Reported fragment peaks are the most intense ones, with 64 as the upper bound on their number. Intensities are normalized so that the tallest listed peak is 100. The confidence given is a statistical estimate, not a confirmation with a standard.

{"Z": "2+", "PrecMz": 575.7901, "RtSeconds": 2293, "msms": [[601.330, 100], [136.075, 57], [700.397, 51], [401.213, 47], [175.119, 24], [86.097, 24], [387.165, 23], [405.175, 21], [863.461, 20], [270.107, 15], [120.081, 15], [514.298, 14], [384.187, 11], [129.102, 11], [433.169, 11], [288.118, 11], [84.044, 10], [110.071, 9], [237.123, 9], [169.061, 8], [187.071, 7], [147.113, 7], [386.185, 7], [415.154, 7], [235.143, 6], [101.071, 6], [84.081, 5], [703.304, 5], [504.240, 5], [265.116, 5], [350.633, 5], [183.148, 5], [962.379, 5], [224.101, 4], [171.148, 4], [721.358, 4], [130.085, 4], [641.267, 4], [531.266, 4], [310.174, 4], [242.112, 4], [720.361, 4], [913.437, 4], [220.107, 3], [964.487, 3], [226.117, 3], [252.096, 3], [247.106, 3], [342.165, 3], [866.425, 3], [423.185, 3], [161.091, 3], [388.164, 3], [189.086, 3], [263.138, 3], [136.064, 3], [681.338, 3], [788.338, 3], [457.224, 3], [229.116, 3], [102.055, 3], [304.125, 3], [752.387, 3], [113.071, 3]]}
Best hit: EGTYVSIPER - 0.99
Mods: none
Molecular formula: C50H79N13O18
Calculated monoisotopic mass: 1149.5666 Da
Precursor mass error: -0.8 ppm
Bonds covered: 7 of 9
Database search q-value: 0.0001
Protein match: Small ribosomal subunit protein uS4 (rpsD, A0A1H4NC46)
What each peak is:
* 601.330 = y5
* 136.075 = immonium Y
* 700.397 = y6
* 401.213 = y3
* 175.119 = y1
* 86.097 = immonium L/I
* 863.461 = y7
* 270.107 = b3-H2O
* 514.298 = y4
* 384.187 = y3-NH3
* 433.169 = b4-H2O
* 288.118 = b3
* 84.044 = immonium E-H2O
* 237.123 = int TY-CO
* 169.061 = b2-H2O
* 187.071 = b2
* 235.143 = int YV-CO
* 265.116 = int TY
* 247.106 = int TY-H2O
* 263.138 = int YV
* 102.055 = a1

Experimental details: Organism(s): Maribacter sp. MAR_2009_72. Cells pelleted, bead-beating lysis, short SDS-PAGE run, in-gel trypsin digestion, C18 desalting; EASY-nLC 1200 with self-packed C18 column, 85 min gradient, Q Exactive HF data-dependent top 15 acquisition, label-free quantification. Sample conditions: strain: MAR_2009_72 (DSM 29384); material: cells; medium: HaHa_100V with 0.3 g/L casamino acids; treatment: galactose; dose: 2 g/L; time: harvest at OD600 0.25. Digestion: trypsin. The measurements used Q Exactive HF as the mass spectrometer and HCD for fragmentation.